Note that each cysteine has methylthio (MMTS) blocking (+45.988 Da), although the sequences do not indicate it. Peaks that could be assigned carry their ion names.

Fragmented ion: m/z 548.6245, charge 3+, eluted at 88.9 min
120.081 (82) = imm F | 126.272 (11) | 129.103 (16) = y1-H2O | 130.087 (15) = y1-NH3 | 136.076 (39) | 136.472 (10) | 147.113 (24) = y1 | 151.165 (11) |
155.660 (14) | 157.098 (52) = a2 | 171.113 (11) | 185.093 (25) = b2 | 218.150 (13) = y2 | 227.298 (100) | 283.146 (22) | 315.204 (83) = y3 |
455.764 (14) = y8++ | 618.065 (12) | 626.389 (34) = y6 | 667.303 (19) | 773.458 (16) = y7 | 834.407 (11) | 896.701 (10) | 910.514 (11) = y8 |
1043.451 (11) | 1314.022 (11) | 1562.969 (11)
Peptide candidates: {"SPSLFAMHFPTIPAK": 0.99}
Formula: C78H118N18O19S
Calculated monoisotopic mass: 1642.8541 Da
Explained intensity: 56%
Cleavages seen: 7 of 14
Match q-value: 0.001
Observed mass: 1642.852 Da

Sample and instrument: Taxonomy: Arabidopsis thaliana. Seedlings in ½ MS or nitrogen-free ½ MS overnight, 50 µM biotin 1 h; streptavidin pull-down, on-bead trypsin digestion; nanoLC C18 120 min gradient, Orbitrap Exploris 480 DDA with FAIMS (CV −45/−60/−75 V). Proteins were digested with trypsin. The spectra come from Orbitrap Exploris 480, and fragmentation was by HCD.